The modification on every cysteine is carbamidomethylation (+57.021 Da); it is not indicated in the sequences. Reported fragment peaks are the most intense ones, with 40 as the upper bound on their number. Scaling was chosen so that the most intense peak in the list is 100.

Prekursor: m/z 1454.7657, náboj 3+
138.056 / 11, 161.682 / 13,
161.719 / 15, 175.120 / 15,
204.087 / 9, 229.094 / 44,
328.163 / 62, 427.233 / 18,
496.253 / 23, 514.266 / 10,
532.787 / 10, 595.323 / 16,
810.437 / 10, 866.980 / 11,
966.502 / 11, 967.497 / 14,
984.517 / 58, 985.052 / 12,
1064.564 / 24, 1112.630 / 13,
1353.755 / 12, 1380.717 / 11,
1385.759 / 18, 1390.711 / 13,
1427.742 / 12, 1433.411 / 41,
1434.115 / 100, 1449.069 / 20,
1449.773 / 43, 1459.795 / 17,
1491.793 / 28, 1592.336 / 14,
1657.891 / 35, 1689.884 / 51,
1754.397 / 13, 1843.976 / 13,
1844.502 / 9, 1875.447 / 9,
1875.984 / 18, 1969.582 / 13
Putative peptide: NNVVSVNKEPVAEPDIM[+15.9949]ATNGVVHVITNVLQPPANRPQER
Chance of being right: 90%
Other contenders: none in contention
Explained intensity: 59%
Backbone bonds with an ion: 14 of 39
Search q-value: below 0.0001
Protein: Transforming growth factor-beta-induced protein ig-h3 (TGFBI, Q15582)
Location: 603-642
Order not fixed by the main ion series: V6-K8, P10-E13, P14-D15, I16-N20, G21-V23, H24-V25, T27-Q31, P32-E39
Peak annotations:
138.056 / 11 = unassigned, 161.682 / 13 = unassigned,
161.719 / 15 = unassigned, 175.120 / 15 = y1,
204.087 / 9 = unassigned, 229.094 / 44 = b2,
328.163 / 62 = b3, 427.233 / 18 = b4,
496.253 / 23 = b5-H2O, 514.266 / 10 = b5,
532.787 / 10 = y9^2, 595.323 / 16 = b6-H2O,
810.437 / 10 = y14^2, 866.980 / 11 = y15^2,
966.502 / 11 = b9-H2O, 967.497 / 14 = unassigned,
984.517 / 58 = b9, 985.052 / 12 = y17^2,
1064.564 / 24 = y9, 1112.630 / 13 = y20^2,
1353.755 / 12 = y25-CH4SO^2, 1380.717 / 11 = b13,
1385.759 / 18 = y25^2, 1390.711 / 13 = unassigned,
1427.742 / 12 = unassigned, 1433.411 / 41 = unassigned,
1434.115 / 100 = unassigned, 1449.069 / 20 = unassigned,
1449.773 / 43 = unassigned, 1459.795 / 17 = y27-CH4SO^2,
1491.793 / 28 = y27^2, 1592.336 / 14 = unassigned,
1657.891 / 35 = y31-CH4SO^2, 1689.884 / 51 = y31^2,
1754.397 / 13 = y32^2, 1843.976 / 13 = unassigned,
1844.502 / 9 = unassigned, 1875.447 / 9 = unassigned,
1875.984 / 18 = unassigned, 1969.582 / 13 = unassigned

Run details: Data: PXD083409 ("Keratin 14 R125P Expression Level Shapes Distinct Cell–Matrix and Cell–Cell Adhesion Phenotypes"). Species of origin: Homo sapiens. Recorded for this sample: material: integrin adhesion complexes from keratinocytes; time: 72 h culture; extract: DTBP-crosslinked integrin adhesion complex isolation, in-gel trypsin digestion. The protease here was trypsin. The instrument in this experiment was Q Exactive HF.